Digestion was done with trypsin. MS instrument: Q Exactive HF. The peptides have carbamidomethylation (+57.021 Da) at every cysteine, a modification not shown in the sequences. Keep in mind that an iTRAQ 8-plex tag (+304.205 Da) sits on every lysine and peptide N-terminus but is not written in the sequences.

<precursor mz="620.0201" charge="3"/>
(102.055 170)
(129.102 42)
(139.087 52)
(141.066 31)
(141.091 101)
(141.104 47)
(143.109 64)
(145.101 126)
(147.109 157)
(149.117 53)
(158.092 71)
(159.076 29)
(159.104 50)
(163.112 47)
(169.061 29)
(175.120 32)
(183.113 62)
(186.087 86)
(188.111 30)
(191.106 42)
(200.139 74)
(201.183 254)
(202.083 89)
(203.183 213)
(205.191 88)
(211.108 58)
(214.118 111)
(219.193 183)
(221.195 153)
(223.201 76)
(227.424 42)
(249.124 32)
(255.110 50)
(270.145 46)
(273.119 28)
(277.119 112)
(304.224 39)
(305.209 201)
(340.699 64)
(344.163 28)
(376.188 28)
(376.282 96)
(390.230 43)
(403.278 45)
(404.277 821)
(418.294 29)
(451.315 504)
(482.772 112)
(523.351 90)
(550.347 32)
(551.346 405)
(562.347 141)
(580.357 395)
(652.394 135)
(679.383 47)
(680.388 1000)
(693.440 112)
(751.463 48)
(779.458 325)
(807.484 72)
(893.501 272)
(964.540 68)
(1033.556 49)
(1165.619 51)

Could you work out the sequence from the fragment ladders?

Precursor m/z 620.0201 at 3+ works out to 1857.038 Da neutral mass.

y series read C-terminus first; origin at water plus a proton (19.018):
y1 451.315: +432.297 = K(+304.21)
y2 580.357: +129.042 = E
y3 693.440: +113.083 = L/I
y4 807.484: +114.044 = N
Gap between the last y ion and the whole peptide (MH+): 1050.56 = a gap of unknown composition

b series, N-terminal residue first, counted from a proton (1.007):
b1 404.277: +403.270 = V with the terminal +304.21
b2 551.346: +147.069 = F
b3 680.388: +129.042 = E
b4 779.458: +99.070 = V
b5 893.501: +114.043 = N
b6 964.540: +71.039 = A
b8 1165.619: +201.079 = a gap, perhaps N + S
From the last b ion up to MH+ less water: 674.42 = a gap of unknown composition

Joining the ladders at b 964.540 and y 807.484: 87.03 = S

The matched peptide is VFEVNASNLEK, calculated mass 1857.046 Da. The ladders do not distinguish L from I.

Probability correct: 99%
Ion assignments: [(102.055, "Imm-E"), (141.066, "internal AS-H2O"), (158.092, "internal NA-CO"), (159.076, "internal AS"), (186.087, "internal NA"), (202.083, "internal SN"), (214.118, "internal VN"), (249.124, "internal FE-CO"), (255.110, "internal NAS-H2O"), (273.119, "internal NAS"), (277.119, "internal FE"), (305.209, "tag ion"), (376.282, "a1"), (404.277, "b1"), (451.315, "y1"), (523.351, "a2"), (551.346, "b2"), (562.347, "y2-H2O"), (580.357, "y2"), (652.394, "a3"), (680.388, "b3"), (693.440, "y3"), (751.463, "a4"), (779.458, "b4"), (807.484, "y4"), (893.501, "b5"), (964.540, "b6"), (1033.556, "b7-H2O"), (1165.619, "b8")]